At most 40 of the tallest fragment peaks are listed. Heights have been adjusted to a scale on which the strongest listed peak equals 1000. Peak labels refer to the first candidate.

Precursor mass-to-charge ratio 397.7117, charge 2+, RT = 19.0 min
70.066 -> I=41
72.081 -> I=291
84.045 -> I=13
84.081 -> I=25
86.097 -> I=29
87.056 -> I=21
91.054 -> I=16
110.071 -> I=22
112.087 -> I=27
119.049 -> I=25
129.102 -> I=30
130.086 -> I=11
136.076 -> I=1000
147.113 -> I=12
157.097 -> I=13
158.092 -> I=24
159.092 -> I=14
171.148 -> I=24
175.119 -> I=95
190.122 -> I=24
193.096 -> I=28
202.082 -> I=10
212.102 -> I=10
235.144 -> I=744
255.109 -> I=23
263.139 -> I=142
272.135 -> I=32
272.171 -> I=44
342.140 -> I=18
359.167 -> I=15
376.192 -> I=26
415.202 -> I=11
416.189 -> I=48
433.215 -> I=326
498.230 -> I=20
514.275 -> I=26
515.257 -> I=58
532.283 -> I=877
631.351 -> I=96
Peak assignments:
- immonium V, 72.08
- immonium N, 87.06
- immonium R-NH3, 112.09
- internal-VG-CO, 129.10
- immonium Y, 136.08
- internal-VG, 157.10
- y1-NH3, 158.09
- y1, 175.12
- internal-SN, 202.08
- a2, 235.14
- b2, 263.14
- y2-NH3, 272.14
- y3-NH3, 359.17
- y3, 376.19
- y4-H2O, 415.20
- y4-NH3, 416.19
- y4, 433.22
- y5-H2O, 514.28
- y5-NH3, 515.26
- y5, 532.28
- y6, 631.35
Rank 1: YVVGSNR
Estimated confidence: firm, 99%
PTMs: none
Matched intensity: 91%
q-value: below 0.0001
Residues the ladder does not order: S5-N6

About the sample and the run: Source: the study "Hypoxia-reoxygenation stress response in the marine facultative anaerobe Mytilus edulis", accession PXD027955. Taxonomy: Mytilus edulis. The sample: material: digestive gland mitochondria; extract: phosphoprotein enrichment; treatment: normoxic control. Digestion enzyme: trypsin. Data acquired on Q Exactive.